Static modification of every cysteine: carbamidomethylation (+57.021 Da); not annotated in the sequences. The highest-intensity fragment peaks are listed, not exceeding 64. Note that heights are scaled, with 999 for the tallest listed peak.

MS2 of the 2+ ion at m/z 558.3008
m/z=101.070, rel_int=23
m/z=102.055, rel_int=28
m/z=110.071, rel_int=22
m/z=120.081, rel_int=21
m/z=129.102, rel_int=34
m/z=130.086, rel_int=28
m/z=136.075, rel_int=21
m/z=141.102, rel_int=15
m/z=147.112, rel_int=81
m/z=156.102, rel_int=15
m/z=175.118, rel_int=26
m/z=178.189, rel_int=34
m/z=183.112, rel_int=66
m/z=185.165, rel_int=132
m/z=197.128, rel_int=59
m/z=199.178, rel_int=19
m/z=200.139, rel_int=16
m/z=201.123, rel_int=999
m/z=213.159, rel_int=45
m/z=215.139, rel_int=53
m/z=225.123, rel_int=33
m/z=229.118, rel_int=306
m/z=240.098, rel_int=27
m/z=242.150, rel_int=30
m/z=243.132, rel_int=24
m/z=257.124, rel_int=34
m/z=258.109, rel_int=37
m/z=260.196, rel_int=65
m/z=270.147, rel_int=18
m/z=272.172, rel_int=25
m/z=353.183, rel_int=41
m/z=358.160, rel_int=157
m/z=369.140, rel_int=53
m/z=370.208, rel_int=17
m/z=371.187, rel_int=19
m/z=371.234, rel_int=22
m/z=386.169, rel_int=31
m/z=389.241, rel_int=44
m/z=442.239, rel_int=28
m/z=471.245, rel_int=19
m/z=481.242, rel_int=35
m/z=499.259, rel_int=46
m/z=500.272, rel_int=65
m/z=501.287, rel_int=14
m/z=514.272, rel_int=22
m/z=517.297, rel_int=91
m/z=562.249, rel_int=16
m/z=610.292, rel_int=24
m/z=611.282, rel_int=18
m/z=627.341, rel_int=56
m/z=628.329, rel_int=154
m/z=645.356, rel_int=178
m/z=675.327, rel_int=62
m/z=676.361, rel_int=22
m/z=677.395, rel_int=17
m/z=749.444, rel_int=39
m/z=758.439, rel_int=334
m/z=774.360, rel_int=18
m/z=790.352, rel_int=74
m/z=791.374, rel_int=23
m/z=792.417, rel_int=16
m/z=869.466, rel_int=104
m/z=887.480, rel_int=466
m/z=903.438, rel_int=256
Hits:
1) DLEIQQELK - 99%
Modifications: none; Error: +0.0 ppm; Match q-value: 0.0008; Order not fixed by the main ion series: D1-L2
Assigned peaks: {"Q immonium": 101.07, "E immonium": 102.06, "y1-H2O": 129.10, "y1-NH3": 130.09, "y1": 147.11, "a2": 201.12, "internal LE-CO": 215.14, "internal LE-H2O": 225.12, "b2": 229.12, "internal QE-H2O": 240.10, "internal IQ": 242.15, "internal LE": 243.13, "internal QQ": 257.12, "internal QE": 258.11, "y2": 260.20, "b3": 358.16, "internal IQQ": 370.21, "internal QQE": 386.17, "y3": 389.24, "b4": 471.25, "y4-NH3": 500.27, "y4": 517.30, "y5-H2O": 627.34, "y5-NH3": 628.33, "y5": 645.36, "y6": 758.44, "y7-H2O": 869.47, "y7": 887.48}

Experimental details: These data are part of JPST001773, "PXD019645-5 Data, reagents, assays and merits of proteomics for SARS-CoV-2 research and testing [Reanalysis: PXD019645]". Digestion was done with trypsin. Note that the instrument was Orbitrap Fusion Lumos.